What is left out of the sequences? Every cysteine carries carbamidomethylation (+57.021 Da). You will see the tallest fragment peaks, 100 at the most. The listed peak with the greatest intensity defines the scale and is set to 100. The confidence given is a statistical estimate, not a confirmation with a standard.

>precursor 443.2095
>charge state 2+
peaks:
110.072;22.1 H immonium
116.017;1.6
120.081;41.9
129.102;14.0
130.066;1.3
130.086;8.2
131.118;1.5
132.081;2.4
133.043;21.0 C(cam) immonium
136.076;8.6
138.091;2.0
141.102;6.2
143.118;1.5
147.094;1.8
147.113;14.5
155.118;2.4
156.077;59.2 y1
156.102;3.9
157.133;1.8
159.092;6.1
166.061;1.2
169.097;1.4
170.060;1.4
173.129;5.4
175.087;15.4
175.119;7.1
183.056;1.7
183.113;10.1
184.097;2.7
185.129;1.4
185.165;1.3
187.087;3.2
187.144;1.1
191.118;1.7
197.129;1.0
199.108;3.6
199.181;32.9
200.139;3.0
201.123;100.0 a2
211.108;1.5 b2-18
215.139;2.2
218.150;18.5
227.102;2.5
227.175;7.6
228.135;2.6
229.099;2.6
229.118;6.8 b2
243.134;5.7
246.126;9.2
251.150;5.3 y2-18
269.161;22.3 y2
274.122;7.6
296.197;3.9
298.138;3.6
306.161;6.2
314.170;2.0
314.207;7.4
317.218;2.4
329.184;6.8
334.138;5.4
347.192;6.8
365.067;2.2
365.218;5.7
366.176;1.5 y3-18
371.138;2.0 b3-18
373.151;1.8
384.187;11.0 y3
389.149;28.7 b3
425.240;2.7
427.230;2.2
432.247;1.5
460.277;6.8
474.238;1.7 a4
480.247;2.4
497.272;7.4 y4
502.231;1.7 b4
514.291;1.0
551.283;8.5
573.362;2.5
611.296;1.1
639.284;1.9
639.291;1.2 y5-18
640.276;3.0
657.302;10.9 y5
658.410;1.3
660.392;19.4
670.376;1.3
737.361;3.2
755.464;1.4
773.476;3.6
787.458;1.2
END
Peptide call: DLCLDLH
P(correct): 98%
Modifications: only the fixed ones
Molecular formula: C37H60N10O13S
Matched intensity: 44%
Precursor neutral mass: 884.404 Da

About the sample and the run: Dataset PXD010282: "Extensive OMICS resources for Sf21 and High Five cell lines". Species listed for the study: Spodoptera frugiperda and Trichoplusia ni. Experimental condition: strain: Sf21; material: cells; extract: tryptic peptides, high pH reversed-phase prefractionated; method: MaxQuant Andromeda peak list, HCD FTMS. The proteins underwent trypsin digestion. Multiply charged fragments may be listed at their singly charged m/z, since the data were charge-deconvoluted.